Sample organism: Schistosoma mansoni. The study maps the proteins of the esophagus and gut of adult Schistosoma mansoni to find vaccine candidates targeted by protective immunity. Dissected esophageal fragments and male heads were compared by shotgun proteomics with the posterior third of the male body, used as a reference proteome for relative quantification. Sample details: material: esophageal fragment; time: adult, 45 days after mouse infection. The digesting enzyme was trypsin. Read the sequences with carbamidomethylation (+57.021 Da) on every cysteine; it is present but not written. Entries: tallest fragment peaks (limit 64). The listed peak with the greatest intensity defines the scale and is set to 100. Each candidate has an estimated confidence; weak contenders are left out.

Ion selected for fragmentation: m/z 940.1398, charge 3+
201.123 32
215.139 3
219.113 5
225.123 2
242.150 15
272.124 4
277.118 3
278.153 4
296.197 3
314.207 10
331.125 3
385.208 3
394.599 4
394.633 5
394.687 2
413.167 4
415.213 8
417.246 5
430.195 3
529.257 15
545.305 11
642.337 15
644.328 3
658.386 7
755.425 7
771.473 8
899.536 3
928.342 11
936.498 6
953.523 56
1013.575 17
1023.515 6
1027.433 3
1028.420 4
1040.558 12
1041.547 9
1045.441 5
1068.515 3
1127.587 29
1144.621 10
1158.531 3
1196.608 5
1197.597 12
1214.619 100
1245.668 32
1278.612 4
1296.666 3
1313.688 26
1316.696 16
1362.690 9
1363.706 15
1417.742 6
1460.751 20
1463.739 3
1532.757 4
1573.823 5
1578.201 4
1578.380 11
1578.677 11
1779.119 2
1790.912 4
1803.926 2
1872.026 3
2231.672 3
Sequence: SIIQSDVGNDSELFVSSSPTILNHMK, probability 0.99
Molecular formula: C121H196N32O43S | Monoisotopic mass: 2817.3855 Da | Matched intensity: 60% | Bonds covered: 14 of 25 | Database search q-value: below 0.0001 | Order taken from the database: S1-I2, Q4-D6, V7-L13, P19-T20, M25-K26
Fragment ions: [(201.123, "b2"), (215.139, "internal TI"), (242.150, "internal IQ"), (272.124, "internal DVG"), (278.153, "y2"), (296.197, "b3-H2O"), (314.207, "b3"), (331.125, "internal QSD"), (415.213, "y3"), (430.195, "internal QSDV"), (529.257, "y4"), (642.337, "y5"), (644.328, "b6"), (755.425, "y6"), (936.498, "y8-NH3"), (953.523, "y8"), (1040.558, "y9"), (1127.587, "y10"), (1196.608, "y11-H2O"), (1197.597, "y11-NH3"), (1214.619, "y11"), (1296.666, "y12-NH3"), (1313.688, "y12"), (1460.751, "y13")]